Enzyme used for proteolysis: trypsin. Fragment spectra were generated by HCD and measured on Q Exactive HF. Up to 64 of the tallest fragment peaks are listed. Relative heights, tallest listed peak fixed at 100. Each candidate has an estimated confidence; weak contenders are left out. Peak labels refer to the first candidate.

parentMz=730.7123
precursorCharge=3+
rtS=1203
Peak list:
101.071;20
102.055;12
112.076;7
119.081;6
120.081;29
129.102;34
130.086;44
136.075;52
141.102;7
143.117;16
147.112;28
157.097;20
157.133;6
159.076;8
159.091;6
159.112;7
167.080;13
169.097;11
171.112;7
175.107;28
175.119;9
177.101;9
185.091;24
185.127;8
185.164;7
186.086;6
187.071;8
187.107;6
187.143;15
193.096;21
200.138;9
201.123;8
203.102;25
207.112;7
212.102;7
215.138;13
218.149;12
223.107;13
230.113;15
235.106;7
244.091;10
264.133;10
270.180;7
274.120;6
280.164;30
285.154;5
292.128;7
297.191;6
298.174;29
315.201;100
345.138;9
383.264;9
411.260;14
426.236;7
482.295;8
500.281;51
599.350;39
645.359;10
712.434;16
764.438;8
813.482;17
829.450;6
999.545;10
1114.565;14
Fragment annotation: 101.07: immonium Q | 102.06: immonium E | 129.10: y1-H2O+ | 130.09: y1-NH3+ | 136.08: immonium Y | 141.10: internal-PA-CO | 147.11: y1+ | 157.10: internal-VG | 157.13: internal-IA-CO | 159.08: internal-GE-CO | 169.10: internal-PA | 175.11: a2+ | 185.09: b2-H2O+ | 185.13: internal-IA | 186.09: internal-GQ | 187.07: internal-GE | 187.14: internal-TL-CO | 200.14: y2-H2O+ | 201.12: y2-NH3+ | 203.10: b2+ | 207.11: internal-AY-CO | 212.10: internal-TQ-H2O | 215.14: internal-TL | 218.15: y2+ | 230.11: internal-TQ | 235.11: internal-AY | 244.09: internal-QD | 270.18: internal-LVG | 285.15: internal-VGQ | 297.19: y3-H2O+ | 298.17: y3-NH3+ | 315.20: y3+ | 345.14: internal-TQD | 411.26: internal-PSII | 426.24: y4-NH3+ | 482.30: internal-PSIIA | 599.35: y6+ | 645.36: internal-PSIIAY | 712.43: y7+ | 813.48: y8+ | 829.45: b8-H2O+ | 999.55: y10+ | 1114.57: y11+
Candidate: TTPSIIAYTQDGETLVGQPAK
Confidence: 0.99
Modifications: none
Formula: C96H156N24O34
Share of listed intensity explained: 73%
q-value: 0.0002
Neutral mass: 2189.115 Da
Order not fixed by the main ion series: P3-Q10, G12-E13, V16-Q18